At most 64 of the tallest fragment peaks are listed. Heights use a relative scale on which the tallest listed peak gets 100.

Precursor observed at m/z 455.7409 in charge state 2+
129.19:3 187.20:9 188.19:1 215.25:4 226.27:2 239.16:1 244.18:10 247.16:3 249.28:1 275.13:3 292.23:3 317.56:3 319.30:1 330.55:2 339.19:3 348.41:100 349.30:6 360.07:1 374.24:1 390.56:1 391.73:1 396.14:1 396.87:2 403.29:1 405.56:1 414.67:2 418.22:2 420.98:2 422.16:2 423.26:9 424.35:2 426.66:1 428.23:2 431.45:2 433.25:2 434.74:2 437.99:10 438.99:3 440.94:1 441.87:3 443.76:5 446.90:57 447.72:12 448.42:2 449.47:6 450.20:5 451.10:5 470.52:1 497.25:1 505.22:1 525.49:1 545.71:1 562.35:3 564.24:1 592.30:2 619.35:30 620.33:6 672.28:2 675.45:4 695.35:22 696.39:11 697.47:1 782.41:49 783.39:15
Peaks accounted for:
244.18	y2-H2O+ or y5-H2O++
275.13	b2-NH3+
292.23	b2+
418.22	y4+
446.90	p-H2O++
562.35	y6+
619.35	y7+
620.33	y7+ isotope
782.41	y8+
783.39	y8+ isotope
Match: KYGGSVGSR
Confidence: 99%
Modifications: none; Molecular formula: C38H63N13O13; Calculated mass: 909.4668 Da; Precursor mass error: +0.5 ppm; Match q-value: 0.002; Source protein: UBX domain-containing protein 1 (Ubxn1, Q922Y1); Species: Mus musculus; Observed mass: 909.467 Da; Stretches of unproven order: G4-S5, V6-R9

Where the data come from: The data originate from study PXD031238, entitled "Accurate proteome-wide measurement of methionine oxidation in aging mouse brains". The specimen is from Mus musculus. Recorded for this sample: strain: C57BL/6; material: brain cortex. Enzyme: trypsin. MS instrument: Orbitrap Fusion Lumos | fragmentation: CID. Fragments were measured at unit resolution, so match them within 0.5 m/z.